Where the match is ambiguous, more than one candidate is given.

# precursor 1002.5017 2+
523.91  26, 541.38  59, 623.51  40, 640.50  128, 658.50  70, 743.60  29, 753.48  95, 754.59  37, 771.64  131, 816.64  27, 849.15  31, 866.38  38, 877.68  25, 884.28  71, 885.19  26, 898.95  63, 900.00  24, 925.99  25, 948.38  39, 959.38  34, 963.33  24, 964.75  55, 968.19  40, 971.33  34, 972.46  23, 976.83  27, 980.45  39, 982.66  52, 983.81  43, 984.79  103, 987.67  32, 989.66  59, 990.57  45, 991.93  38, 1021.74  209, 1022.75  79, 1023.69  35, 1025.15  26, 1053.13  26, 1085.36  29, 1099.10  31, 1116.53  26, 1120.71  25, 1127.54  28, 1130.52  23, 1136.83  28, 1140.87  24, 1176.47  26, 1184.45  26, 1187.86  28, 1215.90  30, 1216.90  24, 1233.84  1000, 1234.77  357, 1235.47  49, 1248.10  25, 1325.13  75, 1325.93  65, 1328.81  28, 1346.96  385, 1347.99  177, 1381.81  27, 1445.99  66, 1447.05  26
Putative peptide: SWGDLVLPDGSTNTEALTK
ID confidence: 99%
Other possibilities: -
Modified residues: none | Formula: C87H138N22O32 | Precursor error: +2.0 ppm | Share of listed intensity explained: 63% | Bonds covered: 7 of 18 | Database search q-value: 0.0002 | Protein match: EF-hand domain-containing protein (SELMODRAFT_42349, D8TB34) | Location: 235-253 | Organism: Selaginella moellendorffii | Neutral mass: 2002.989 Da
Peak assignments: 541.38 is b5-H2O+; 640.50 is b6-H2O+; 658.50 is b6+; 743.60 is a7+; 753.48 is b7-H2O+; 754.59 is b7-H2O+ M+1; 771.64 is b7+; 877.68 is y8+; 964.75 is y9+; 1021.74 is y10+; 1136.83 is y11+; 1233.84 is y12+; 1234.77 is y12+ M+1; 1328.81 is y13-H2O+; 1346.96 is y13+; 1347.99 is y13+ M+1; 1445.99 is y14+; 1447.05 is y14+ M+1

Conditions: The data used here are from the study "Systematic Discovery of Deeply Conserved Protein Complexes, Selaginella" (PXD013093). The sample was prepared from Selaginella moellendorffii. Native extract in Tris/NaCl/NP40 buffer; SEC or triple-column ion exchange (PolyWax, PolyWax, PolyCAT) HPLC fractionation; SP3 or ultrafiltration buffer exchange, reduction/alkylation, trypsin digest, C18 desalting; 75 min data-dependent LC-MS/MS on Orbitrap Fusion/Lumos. The sample: run type: fraction series; material: green tissue; extract: native protein extract, size exclusion chromatography; fraction: SEC fraction 12. Protein digestion was performed with trypsin. Acquisition was done on Orbitrap Fusion Lumos. MS2 resolution: low (0.5 m/z tolerance).